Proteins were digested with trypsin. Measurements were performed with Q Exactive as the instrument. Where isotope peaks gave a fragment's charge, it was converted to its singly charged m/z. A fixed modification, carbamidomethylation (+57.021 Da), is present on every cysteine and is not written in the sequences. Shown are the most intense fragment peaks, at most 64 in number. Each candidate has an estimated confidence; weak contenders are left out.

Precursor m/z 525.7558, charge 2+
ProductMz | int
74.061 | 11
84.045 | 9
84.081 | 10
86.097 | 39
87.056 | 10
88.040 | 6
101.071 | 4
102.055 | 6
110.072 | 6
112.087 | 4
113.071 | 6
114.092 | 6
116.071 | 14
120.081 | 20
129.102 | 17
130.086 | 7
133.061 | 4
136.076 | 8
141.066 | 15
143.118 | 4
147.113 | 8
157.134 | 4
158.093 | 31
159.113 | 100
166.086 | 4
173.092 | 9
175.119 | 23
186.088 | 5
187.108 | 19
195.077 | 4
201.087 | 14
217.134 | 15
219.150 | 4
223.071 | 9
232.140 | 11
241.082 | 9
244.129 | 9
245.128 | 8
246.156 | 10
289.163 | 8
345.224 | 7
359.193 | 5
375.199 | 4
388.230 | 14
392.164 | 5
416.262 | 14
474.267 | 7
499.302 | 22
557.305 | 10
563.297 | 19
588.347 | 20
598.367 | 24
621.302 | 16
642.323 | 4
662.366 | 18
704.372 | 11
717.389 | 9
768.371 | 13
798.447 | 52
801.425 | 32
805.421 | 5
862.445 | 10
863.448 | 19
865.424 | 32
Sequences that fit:
* NAPFM(+15.99)VEAR [99%]
Modified residues: oxidation on M5
Elemental formula: C45H71N13O14S
Calculated mass: 1049.4964 Da
Mass error: +0.6 ppm
Explained intensity: 28%
Backbone bonds with an ion: 7 of 8
Observed mass: 1049.497 Da
Residues whose order the peaks leave open: N1-A2
Assigned peaks: 84.045 imm E-H2O, 87.056 a1, 102.055 imm E, 112.087 imm R-NH3, 120.081 imm F, 158.093 a2, 175.119 y1, 186.088 b2, 246.156 y2, 375.199 y3, 474.267 y4, 557.305 y5-CH4SO, 621.302 y5, 704.372 y6-CH4SO, 768.371 y6, 801.425 y7-CH4SO, 865.424 y7